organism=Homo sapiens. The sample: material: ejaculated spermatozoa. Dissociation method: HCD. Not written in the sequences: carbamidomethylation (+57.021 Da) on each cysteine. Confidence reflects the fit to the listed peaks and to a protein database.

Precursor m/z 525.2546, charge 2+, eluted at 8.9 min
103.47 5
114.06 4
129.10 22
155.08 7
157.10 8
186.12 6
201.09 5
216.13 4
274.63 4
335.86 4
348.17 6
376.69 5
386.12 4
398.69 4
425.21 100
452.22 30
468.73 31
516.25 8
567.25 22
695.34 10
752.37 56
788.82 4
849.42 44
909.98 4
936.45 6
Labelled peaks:
  452.22 y3
  567.25 y4
  695.34 y5
  348.17 y5^2
  752.37 y6
  376.69 y6^2
  849.42 y7
  425.21 y7^2
  936.45 y8
  468.73 y8^2
  114.06 b1
  201.09 b2
  516.25 p-H2O^2
  155.08 int. PG
  186.12 int. GK
Candidates:
1. (+42.01)-ASPGKDNYR	0.99
Precursor error: +0.8 ppm
Explained intensity: 84%
Bond coverage: 6 of 8
Precursor neutral mass: 1048.495 Da
Order not fixed by the main ion series: N7-R9